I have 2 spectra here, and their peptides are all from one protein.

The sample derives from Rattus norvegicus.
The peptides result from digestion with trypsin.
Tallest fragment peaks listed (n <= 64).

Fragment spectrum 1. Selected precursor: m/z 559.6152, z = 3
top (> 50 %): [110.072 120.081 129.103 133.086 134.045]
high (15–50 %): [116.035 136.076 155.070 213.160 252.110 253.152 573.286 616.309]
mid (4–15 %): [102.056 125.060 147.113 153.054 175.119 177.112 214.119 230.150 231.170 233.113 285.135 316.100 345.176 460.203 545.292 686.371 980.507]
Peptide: KTDDIIFFHNVNVD
Estimated probability: 99%
Annotated peaks: 134.045 [y1], 233.113 [y2], 230.150 [b2], 345.176 [b3], 460.203 [b4], 573.286 [b5], 686.371 [b6], 980.507 [b8], 616.309 [b10 2+], 116.035 [y1-H2O], 545.292 [a5], 214.119 [internal NV], 252.110 [internal HN], 285.135 [internal FH], 110.072 [H immonium], 120.081 [F immonium]

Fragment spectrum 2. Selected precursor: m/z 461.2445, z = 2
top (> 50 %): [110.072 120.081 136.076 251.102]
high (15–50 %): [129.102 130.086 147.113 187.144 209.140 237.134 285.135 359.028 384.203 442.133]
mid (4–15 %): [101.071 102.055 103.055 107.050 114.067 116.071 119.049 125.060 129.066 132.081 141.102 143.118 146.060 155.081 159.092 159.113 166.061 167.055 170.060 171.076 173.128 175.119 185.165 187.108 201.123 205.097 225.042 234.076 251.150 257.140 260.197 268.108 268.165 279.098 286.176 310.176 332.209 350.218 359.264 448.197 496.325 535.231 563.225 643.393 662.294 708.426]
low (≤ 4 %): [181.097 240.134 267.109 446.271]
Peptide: N[Deamidated]YFHVLK
Estimated probability: 95%
Annotated peaks: 147.113 [y1], 260.197 [y2], 359.264 [y3], 496.325 [y4], 643.393 [y5], 279.098 [b2], 563.225 [b4], 662.294 [b5], 129.102 [y1-H2O], 130.086 [y1-NH3], 251.102 [a2], 535.231 [a4], 209.140 [internal HV-CO], 237.134 [internal HV], 257.140 [internal FH-CO], 285.135 [internal FH], 350.218 [internal HVL], 384.203 [internal FHV], 448.197 [internal YFH], 110.072 [H immonium], 120.081 [F immonium], 136.076 [Y immonium]

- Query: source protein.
  Odorant-binding protein (Obp1f, P08937).

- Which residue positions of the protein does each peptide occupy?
  NYFHVLK (102-108), KTDDIIFFHNVNVD (109-122).

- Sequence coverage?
  The sequence coverage is 21 of 172 residues, equal to 12%.